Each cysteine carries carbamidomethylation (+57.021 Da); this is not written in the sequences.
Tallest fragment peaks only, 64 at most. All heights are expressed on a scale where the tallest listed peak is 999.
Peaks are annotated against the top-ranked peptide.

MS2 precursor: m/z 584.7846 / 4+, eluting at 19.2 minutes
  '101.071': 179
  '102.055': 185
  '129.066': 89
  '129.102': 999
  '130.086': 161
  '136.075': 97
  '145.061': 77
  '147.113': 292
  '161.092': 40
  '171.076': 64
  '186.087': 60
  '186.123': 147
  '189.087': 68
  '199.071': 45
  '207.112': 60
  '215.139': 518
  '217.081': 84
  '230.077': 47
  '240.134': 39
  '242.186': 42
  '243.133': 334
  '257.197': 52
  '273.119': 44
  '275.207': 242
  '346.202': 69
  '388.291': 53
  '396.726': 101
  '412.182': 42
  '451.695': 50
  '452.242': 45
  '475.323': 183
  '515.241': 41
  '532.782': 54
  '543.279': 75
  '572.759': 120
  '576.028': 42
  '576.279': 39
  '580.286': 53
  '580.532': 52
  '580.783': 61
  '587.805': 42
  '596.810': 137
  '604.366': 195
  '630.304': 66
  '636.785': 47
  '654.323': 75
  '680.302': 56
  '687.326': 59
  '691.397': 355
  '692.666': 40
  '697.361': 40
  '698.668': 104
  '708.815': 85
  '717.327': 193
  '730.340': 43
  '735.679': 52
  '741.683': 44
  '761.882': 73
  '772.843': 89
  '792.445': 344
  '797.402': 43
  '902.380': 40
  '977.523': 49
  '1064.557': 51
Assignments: 147.113 y1 +K; 275.207 y2 +K; 388.291 y3 +I; 475.323 y4 +S; 604.366 y5 +E; 691.397 y6 +S; 346.202 y6^2; 792.445 y7 +T; 396.726 y7^2; 977.523 y9 +GQ; 1064.557 y10 +S; 532.782 y10^2; 596.810 y12^2 +GA; 654.323 y13^2 +N[Deamidated]; 698.668 y20^3; 741.683 y21^3 +E; 243.133 b2 +IE; 543.279 b5 +GKD; 515.241 b9^2; 572.759 b10^2 +N[Deamidated]; 636.785 b12^2 +GA; 680.302 b13^2 +S; 708.815 b14^2 +G; 772.843 b15^2 +Q; 129.102 y1-18; 130.086 y1-17; 257.197 y2-18; 452.242 y8-17^2; 587.805 y12-18^2; 215.139 a2; 580.286 prec-18^4; 580.532 prec-17^4; 129.066 int GA; 145.061 int SG; 161.092 int TS-28; 171.076 int TS-18; 186.087 int GQ; 186.123 int GK; 189.087 int TS; 199.071 int SE-18; 217.081 int SE; 230.077 int ND; 242.186 int IK; 273.119 int SGQ; 101.071 imm. Q; 102.055 imm. E; 580.783 prec-17^4 13C
Rank 1: IEGKDEKNDN[Deamidated]GASGQTSESIKK, probability 99%
Mods: deamidation on N10 | Calculated monoisotopic mass: 2335.1139 Da | Precursor mass error: -2.0 ppm | Explained intensity: 86% | From protein: SAFB-like transcription modulator (SLTM, Q9NWH9) | Organism: Homo sapiens

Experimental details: Source organism: Homo sapiens. Sample conditions: method: strong cation exchange fractionation; extract: strong cation exchange peptide fraction; fraction: SCX fraction 4. Peptides were generated by digestion with trypsin. The spectra were recorded with HCD fragmentation.